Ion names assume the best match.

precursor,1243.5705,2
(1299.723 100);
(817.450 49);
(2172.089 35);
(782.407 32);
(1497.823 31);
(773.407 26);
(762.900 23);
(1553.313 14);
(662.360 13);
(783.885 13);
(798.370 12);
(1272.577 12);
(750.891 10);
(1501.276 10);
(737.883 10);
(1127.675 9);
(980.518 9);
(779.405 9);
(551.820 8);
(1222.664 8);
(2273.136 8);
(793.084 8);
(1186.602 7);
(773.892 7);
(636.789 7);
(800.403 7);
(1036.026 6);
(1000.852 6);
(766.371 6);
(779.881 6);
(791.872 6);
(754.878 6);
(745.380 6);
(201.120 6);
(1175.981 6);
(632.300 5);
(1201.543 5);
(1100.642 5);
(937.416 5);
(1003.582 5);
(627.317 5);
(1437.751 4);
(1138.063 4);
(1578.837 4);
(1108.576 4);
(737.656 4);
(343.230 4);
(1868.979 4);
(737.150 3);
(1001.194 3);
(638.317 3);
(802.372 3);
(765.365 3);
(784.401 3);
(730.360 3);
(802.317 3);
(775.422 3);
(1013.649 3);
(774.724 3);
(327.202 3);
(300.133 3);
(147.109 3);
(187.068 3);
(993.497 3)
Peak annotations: 632.300 [y6], 745.380 [y7 +I]
Leading candidate: GLDIVNYPYDEETMTIDVDGAR
Match confidence: 60%
Precursor neutral mass: 2485.126 Da

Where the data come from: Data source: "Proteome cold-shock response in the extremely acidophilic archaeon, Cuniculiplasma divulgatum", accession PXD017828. Source species: Cuniculiplasma divulgatum. Digest: trypsin.